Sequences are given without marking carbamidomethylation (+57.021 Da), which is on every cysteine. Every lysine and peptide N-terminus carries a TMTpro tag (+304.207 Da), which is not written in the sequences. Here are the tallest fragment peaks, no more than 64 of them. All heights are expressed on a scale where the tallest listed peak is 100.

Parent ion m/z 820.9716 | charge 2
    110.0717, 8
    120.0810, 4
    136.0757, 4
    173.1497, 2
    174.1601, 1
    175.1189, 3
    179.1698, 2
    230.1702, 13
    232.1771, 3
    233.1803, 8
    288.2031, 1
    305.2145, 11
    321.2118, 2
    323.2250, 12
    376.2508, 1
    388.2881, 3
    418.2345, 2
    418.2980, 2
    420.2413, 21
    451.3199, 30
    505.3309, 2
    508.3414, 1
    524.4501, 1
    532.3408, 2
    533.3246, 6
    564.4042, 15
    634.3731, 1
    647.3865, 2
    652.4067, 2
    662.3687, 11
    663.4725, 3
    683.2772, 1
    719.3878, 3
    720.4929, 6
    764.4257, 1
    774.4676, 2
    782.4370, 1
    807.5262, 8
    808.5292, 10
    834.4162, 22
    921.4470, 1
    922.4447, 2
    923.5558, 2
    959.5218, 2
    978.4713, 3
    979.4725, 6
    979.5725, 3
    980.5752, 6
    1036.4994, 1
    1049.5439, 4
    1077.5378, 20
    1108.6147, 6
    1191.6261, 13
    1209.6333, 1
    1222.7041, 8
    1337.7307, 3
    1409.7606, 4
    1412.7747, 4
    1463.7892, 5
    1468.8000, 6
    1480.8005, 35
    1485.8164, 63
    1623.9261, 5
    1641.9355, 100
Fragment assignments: cleaved tag 305.2145, b(1) 420.2413, y(1) 451.3199, a(2) 505.3309, b(2) 533.3246, y(2) 564.4042, a(3) 634.3731, b(3) 662.3687, y(3) 663.4725, b(4) 719.3878, y(4) 720.4929, y(5) 807.5262, b(5) 834.4162, b(6) 921.4470, b(7) 978.4713, y(7) 979.5725, a(8) 1049.5439, b(8) 1077.5378, y(8) 1108.6147
Leading candidate: DIEGDSGVLK (secure)
Mods: only the fixed ones | Precursor error: +0.5 ppm | Share of listed intensity explained: 33% | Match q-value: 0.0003 | Source protein: Microtubule-associated protein 1B (LOC103060896, A0A9F2R509) | Residues: 214-223 | Neutral mass: 1639.929 Da | Residues the ladder does not order: none

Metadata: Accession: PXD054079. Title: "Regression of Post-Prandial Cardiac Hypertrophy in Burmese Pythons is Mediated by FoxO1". Sample origin: Python bivittatus. Experimental condition: material: heart ventricle tissue; mixed: pooled feeding timepoints (TMT multiplex). Proteolytic enzyme: trypsin. Spectra were acquired on Q Exactive HF-X. The peak lists were processed by MaxQuant, which moves fragments of known charge to their 1+ m/z.